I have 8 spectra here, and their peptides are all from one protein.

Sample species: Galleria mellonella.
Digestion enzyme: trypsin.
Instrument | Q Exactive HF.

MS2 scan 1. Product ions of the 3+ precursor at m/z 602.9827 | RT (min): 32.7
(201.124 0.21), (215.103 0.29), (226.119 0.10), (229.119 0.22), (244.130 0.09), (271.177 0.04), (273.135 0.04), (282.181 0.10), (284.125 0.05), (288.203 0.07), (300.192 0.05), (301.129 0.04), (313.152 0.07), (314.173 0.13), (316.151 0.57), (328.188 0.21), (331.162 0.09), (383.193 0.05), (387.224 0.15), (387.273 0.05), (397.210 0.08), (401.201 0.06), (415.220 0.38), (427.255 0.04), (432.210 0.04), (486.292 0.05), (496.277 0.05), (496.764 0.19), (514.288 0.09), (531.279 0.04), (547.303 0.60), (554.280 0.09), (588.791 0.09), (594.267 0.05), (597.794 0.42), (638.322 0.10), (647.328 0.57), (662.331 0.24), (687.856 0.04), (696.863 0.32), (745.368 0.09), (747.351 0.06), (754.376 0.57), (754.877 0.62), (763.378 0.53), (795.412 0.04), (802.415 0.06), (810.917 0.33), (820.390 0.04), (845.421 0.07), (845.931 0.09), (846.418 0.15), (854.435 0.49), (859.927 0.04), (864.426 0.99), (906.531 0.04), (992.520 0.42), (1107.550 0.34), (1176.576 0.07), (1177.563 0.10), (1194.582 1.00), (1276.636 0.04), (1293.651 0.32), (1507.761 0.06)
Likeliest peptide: VSIDVVSDKTTDC(+57.02)VIR
Posterior probability: 99%
Alternatives: nothing close
Assigned peaks: 288.203 = y2, 387.273 = y3, 547.303 = y4, 662.331 = y5, 763.378 = y6, 864.426 = y7, 992.520 = y8, 496.764 = y8++, 1107.550 = y9, 554.280 = y9++, 1194.582 = y10, 597.794 = y10++, 1293.651 = y11, 647.328 = y11++, 696.863 = y12++, 754.376 = y13++, 810.917 = y14++, 854.435 = y15++, 300.192 = b3, 415.220 = b4, 514.288 = b5, 271.177 = y2-NH3, 745.368 = y6-H2O, 846.418 = y7-H2O, 1176.576 = y10-H2O, 1177.563 = y10-NH3, 588.791 = y10-H2O++, 638.322 = y11-H2O++, 687.856 = y12-H2O++, 282.181 = b3-H2O, 397.210 = b4-H2O, 496.277 = b5-H2O, 387.224 = a4, 486.292 = a5, 201.124 = SI internal, 215.103 = DV internal, 229.119 = ID internal, 244.130 = DK internal, 313.152 = SDK-H2O internal, 314.173 = DVV internal, 316.151 = SID internal, 328.188 = IDV internal, 331.162 = SDK internal, 401.201 = DVVS internal, 427.255 = IDVV internal, 432.210 = SDKT internal, 754.877 = y13++ 13C

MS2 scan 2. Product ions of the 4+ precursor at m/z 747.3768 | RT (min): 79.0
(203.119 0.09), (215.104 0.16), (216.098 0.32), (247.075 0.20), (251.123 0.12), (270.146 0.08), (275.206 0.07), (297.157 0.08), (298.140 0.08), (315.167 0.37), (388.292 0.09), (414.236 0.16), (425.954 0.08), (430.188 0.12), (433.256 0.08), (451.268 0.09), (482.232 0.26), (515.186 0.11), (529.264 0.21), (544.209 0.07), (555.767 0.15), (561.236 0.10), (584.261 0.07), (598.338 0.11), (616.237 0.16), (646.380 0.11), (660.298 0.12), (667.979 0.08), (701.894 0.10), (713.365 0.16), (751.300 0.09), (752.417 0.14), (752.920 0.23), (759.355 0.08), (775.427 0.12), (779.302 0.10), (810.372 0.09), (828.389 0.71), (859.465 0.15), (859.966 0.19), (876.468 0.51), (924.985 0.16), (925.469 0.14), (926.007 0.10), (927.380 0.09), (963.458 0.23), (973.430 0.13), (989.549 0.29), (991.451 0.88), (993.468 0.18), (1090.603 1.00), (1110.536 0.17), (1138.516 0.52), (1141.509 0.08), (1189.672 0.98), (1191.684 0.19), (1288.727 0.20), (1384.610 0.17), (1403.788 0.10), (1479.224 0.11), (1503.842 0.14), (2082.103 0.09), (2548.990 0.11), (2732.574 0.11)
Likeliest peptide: LVTHFDDYFMDVTNVVTLTEEELKK
Posterior probability: 99%
Alternatives: nothing close
Assigned peaks: 275.206 = y2, 388.292 = y3, 646.380 = y5, 775.427 = y6, 876.468 = y7, 989.549 = y8, 1090.603 = y9, 1189.672 = y10, 1288.727 = y11, 701.894 = y12++, 1503.842 = y13, 752.417 = y13++, 859.465 = y15++, 924.985 = y16++, 451.268 = b4, 598.338 = b5, 713.365 = b6, 828.389 = b7, 991.451 = b8, 1138.516 = b9, 1384.610 = b11, 433.256 = b4-H2O, 810.372 = b7-H2O, 973.430 = b8-H2O, 963.458 = a8, 215.104 = DV internal, 216.098 = TN internal, 247.075 = MD internal, 297.157 = VTN-H2O internal, 315.167 = VTN internal, 414.236 = VTNV internal, 515.186 = HFDD internal, 752.920 = y13++ 13C, 859.966 = y15++ 13C

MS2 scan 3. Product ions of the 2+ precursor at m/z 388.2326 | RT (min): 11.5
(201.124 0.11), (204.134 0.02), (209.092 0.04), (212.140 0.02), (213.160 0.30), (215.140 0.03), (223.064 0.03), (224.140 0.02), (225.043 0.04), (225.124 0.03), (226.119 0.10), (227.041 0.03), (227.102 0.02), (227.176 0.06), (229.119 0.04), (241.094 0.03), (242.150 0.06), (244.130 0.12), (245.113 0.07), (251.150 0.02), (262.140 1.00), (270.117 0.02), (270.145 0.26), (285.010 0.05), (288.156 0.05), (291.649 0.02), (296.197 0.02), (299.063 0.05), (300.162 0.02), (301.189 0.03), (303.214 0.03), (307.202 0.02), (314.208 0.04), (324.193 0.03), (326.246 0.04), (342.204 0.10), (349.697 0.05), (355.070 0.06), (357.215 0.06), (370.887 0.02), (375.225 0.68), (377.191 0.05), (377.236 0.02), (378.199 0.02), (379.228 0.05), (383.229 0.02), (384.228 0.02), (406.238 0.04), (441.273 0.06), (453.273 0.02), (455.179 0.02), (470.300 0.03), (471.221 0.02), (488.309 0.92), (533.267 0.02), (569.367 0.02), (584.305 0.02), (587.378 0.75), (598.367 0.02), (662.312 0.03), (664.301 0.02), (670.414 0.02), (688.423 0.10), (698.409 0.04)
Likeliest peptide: STVLLDK
Posterior probability: 99%
Alternatives: nothing close
Assigned peaks: 262.140 = y2, 375.225 = y3, 488.309 = y4, 587.378 = y5, 688.423 = y6, 288.156 = b3, 244.130 = y2-H2O, 245.113 = y2-NH3, 357.215 = y3-H2O, 470.300 = y4-H2O, 569.367 = y5-H2O, 670.414 = y6-H2O, 270.145 = b3-H2O, 383.229 = b4-H2O, 379.228 = precursor-H2O++, 201.124 = TV internal, 213.160 = VL internal, 227.176 = LL internal, 229.119 = LD internal, 296.197 = TVL-H2O internal, 314.208 = TVL internal, 326.246 = VLL internal, 342.204 = LLD internal, 441.273 = VLLD internal

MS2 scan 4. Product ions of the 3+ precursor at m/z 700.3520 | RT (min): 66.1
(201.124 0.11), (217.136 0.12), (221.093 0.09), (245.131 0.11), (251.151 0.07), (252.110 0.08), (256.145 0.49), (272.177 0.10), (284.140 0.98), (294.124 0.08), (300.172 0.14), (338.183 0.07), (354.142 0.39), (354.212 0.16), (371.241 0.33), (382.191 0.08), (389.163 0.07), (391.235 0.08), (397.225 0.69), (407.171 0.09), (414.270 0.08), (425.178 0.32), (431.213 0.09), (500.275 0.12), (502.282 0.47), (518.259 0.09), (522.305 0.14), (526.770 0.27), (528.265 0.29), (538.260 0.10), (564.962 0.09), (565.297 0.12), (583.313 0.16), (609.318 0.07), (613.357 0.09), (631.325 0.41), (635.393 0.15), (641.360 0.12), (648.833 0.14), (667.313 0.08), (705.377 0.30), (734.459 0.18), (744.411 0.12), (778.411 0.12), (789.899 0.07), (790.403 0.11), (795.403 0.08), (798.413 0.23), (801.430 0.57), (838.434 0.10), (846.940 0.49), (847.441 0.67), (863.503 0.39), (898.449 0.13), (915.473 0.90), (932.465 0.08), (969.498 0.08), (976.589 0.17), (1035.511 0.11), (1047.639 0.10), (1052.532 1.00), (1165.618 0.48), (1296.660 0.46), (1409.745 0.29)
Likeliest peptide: GYWPWLMLHNGIEMPVR
Posterior probability: 99%
Alternatives: nothing close
Assigned peaks: 371.241 = y3, 502.282 = y4, 631.325 = y5, 744.411 = y6, 801.430 = y7, 915.473 = y8, 1052.532 = y9, 526.770 = y9++, 1165.618 = y10, 583.313 = y10++, 1296.660 = y11, 648.833 = y11++, 1409.745 = y12, 705.377 = y12++, 798.413 = y13++, 846.940 = y14++, 564.962 = y14+++, 221.093 = b2, 407.171 = b3, 354.212 = y3-NH3, 898.449 = y8-NH3, 1035.511 = y9-NH3, 518.259 = y9-NH3++, 789.899 = y13-NH3++, 838.434 = y14-NH3++, 389.163 = b3-H2O, 217.136 = LM-CO internal, 245.131 = LM internal, 251.151 = LH internal, 252.110 = HN internal, 256.145 = WP-CO internal, 272.177 = WL-CO internal, 284.140 = WP internal, 300.172 = WL internal, 382.191 = MLH internal, 397.225 = PWL internal, 431.213 = WLM internal, 528.265 = PWLM internal, 778.411 = PWLMLH internal, 565.297 = y14+++ 13C, 790.403 = y13-NH3++ 13C, 847.441 = y14++ 13C

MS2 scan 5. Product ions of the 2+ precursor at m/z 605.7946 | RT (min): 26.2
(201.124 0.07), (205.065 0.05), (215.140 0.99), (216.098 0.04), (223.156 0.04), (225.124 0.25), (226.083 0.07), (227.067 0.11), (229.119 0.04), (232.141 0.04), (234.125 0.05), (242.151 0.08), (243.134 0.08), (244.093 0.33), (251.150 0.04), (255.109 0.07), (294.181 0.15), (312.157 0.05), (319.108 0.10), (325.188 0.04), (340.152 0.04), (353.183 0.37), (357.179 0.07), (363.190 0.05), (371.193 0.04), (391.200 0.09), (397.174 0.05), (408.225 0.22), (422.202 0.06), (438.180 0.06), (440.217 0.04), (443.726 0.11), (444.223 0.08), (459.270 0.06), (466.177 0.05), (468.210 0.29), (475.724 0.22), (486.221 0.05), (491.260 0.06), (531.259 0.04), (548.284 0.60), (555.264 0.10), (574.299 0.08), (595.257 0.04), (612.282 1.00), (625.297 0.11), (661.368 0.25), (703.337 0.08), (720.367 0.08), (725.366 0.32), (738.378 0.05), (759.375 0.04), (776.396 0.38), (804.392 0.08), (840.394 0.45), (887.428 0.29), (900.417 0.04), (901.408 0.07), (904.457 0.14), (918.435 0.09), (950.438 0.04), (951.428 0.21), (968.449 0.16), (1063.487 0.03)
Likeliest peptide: EIQDIGM(+15.99)NFK
Posterior probability: 99%
Alternatives: nothing close
Assigned peaks: 294.181 = y2, 408.225 = y3, 555.264 = y4, 612.282 = y5, 725.366 = y6, 363.190 = y6++, 840.394 = y7, 968.449 = y8, 243.134 = b2, 371.193 = b3, 486.221 = b4, 391.200 = y3-NH3, 491.260 = y4-CH4SO, 548.284 = y5-CH4SO, 595.257 = y5-NH3, 661.368 = y6-CH4SO, 776.396 = y7-CH4SO, 904.457 = y8-CH4SO, 950.438 = y8-H2O, 951.428 = y8-NH3, 475.724 = y8-H2O++, 225.124 = b2-H2O, 353.183 = b3-H2O, 468.210 = b4-H2O, 215.140 = a2, 201.124 = DI-CO internal, 205.065 = GM(+15.99) internal, 216.098 = QD-CO internal, 229.119 = DI internal, 242.151 = IQ internal, 244.093 = QD internal, 319.108 = GM(+15.99)N internal, 357.179 = IQD internal, 466.177 = GM(+15.99)NF internal

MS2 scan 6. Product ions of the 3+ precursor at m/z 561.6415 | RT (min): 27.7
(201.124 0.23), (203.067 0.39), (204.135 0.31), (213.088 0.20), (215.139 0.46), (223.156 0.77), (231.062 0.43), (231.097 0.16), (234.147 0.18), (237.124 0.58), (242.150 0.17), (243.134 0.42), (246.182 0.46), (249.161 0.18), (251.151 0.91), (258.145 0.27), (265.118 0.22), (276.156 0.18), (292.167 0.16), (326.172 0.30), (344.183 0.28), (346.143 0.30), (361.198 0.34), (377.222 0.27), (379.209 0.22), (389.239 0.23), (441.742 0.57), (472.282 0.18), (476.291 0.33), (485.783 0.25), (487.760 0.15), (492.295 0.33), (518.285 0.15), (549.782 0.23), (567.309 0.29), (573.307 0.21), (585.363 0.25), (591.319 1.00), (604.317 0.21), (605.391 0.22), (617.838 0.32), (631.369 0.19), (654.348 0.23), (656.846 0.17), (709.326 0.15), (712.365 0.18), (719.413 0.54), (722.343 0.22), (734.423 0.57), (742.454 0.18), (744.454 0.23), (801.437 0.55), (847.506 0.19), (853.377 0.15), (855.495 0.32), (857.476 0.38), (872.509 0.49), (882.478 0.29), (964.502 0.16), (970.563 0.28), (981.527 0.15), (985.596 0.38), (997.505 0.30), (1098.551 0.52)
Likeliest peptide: KIETITDYKDVMVK
Posterior probability: 99%
Alternatives: nothing close
Assigned peaks: 246.182 = y2, 377.222 = y3, 476.291 = y4, 591.319 = y5, 719.413 = y6, 882.478 = y7, 441.742 = y7++, 997.505 = y8, 1098.551 = y9, 549.782 = y9++, 656.846 = y11++, 472.282 = b4, 585.363 = b5, 801.437 = b7, 964.502 = b8, 604.317 = b10++, 573.307 = y5-H2O, 712.365 = y12-H2O++, 326.172 = IET-H2O internal, 344.183 = IET internal, 346.143 = DVM internal

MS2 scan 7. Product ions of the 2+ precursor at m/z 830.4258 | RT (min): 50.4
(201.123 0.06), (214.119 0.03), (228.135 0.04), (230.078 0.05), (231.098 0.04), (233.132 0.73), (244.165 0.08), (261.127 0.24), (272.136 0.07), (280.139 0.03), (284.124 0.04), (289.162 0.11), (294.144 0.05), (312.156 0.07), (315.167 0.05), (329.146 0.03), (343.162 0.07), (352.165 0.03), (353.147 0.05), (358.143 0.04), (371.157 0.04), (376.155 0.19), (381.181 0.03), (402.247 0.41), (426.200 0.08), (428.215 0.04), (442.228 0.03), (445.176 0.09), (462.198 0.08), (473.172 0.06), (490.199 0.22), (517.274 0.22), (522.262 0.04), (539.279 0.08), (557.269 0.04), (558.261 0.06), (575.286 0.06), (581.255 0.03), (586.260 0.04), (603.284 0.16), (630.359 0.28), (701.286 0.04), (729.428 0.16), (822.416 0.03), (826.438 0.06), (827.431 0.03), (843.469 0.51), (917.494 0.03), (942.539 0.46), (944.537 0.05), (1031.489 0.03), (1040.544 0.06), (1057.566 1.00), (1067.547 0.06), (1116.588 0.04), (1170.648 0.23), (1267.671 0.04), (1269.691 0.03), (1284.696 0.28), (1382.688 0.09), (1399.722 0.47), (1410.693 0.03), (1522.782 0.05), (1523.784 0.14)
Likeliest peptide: M(+15.99)IDNIDVNVLDINR
Posterior probability: 99%
Alternatives: nothing close
Assigned peaks: 289.162 = y2, 402.247 = y3, 517.274 = y4, 630.359 = y5, 729.428 = y6, 843.469 = y7, 942.539 = y8, 1057.566 = y9, 1170.648 = y10, 1284.696 = y11, 1399.722 = y12, 261.127 = b2, 376.155 = b3, 490.199 = b4, 603.284 = b5, 272.136 = y2-NH3, 826.438 = y7-NH3, 1040.544 = y9-NH3, 1267.671 = y11-NH3, 1382.688 = y12-NH3, 312.156 = b3-CH4SO, 358.143 = b3-H2O, 426.200 = b4-CH4SO, 473.172 = b4-NH3, 586.260 = b5-NH3, 701.286 = b6-NH3, 233.132 = a2, 575.286 = a5, 214.119 = VN internal, 228.135 = NI internal, 230.078 = DN internal, 329.146 = DVN internal, 343.162 = IDN internal, 428.215 = DVNV internal, 442.228 = NIDV internal

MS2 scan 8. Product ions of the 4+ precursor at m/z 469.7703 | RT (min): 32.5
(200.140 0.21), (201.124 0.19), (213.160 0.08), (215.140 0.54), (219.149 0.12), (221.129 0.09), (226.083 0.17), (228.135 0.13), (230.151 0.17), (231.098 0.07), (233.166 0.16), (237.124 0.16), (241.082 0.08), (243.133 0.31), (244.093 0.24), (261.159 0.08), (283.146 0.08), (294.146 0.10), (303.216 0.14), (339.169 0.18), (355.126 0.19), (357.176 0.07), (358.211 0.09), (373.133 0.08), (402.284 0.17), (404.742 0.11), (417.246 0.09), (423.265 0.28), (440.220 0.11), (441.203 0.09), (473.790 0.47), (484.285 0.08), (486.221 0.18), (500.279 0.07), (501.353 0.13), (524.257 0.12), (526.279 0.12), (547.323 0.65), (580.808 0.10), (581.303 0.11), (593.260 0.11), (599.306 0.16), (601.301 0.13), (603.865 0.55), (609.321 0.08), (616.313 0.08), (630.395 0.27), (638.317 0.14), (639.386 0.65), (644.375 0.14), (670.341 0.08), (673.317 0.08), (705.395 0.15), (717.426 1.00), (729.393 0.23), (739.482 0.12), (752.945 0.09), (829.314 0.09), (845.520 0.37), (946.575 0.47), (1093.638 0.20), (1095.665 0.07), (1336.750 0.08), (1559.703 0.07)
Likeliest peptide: LEENIALFTKSEVVKR
Posterior probability: 99%
Alternatives: nothing close
Assigned peaks: 303.216 = y2, 402.284 = y3, 501.353 = y4, 630.395 = y5, 717.426 = y6, 845.520 = y7, 423.265 = y7++, 946.575 = y8, 473.790 = y8++, 1093.638 = y9, 547.323 = y9++, 603.865 = y10++, 639.386 = y11++, 752.945 = y13++, 243.133 = b2, 486.221 = b4, 599.306 = b5, 670.341 = b6, 215.140 = a2, 200.140 = NI-CO internal, 226.083 = EN-H2O internal, 228.135 = NI internal, 230.151 = TK internal, 233.166 = LF-CO internal, 244.093 = EN internal, 261.159 = LF internal, 339.169 = ENI-H2O internal, 357.176 = ENI internal

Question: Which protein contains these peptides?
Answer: Basic juvenile hormone-suppressible protein 2-like (LOC113516016, A0A6J1WMG8).

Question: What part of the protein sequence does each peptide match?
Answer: EIQDIGMNFK (51-60), LEENIALFTKSEVVKR (61-76), GYWPWLMLHNGIEMPVR (297-313), LVTHFDDYFMDVTNVVTLTEEELKK (472-496), VSIDVVSDKTTDCVIR (517-532), KIETITDYKDVMVK (595-608), MIDNIDVNVLDINR (644-657), STVLLDK (666-672).

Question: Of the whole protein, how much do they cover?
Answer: Coverage: 119 of 754 residues, 16%.